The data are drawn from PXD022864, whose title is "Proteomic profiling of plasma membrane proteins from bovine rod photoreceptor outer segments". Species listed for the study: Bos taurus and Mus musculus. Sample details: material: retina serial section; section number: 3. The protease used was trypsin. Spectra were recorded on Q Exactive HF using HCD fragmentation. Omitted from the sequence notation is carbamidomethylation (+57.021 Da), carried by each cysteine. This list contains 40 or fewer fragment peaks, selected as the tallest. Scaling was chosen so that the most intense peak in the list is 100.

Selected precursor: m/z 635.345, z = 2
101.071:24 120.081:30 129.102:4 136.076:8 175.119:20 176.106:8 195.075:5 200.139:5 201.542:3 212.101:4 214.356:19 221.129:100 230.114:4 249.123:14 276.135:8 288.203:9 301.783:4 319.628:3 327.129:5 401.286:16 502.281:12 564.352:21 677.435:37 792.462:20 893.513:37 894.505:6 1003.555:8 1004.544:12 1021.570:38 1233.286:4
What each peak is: 175.119 y1 +R, 288.203 y2 +L, 401.286 y3 +L, 564.352 y4 +Y, 677.435 y5 +L, 792.462 y6 +D, 893.513 y7 +T, 1021.570 y8 +Q, 249.123 b2 +TF, 1003.555 y8-H2O, 1004.544 y8-NH3, 502.281 y8-H2O^2, 221.129 a2, 212.101 int QT-H2O, 230.114 int QT, 276.135 int FQ, 101.071 imm Q, 120.081 imm F, 136.076 imm Y
ID: TFQTDLYLLR - very high, 99%
Modifications: none
Chemical formula: C59H92N14O17
Calculated monoisotopic mass: 1268.6765 Da
Bonds covered: 8 of 9
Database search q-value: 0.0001
Protein: BBSome complex member BBS1 (Bbs1, Q3V3N7)
Protein's organism: Mus musculus
Measured neutral mass: 1268.675 Da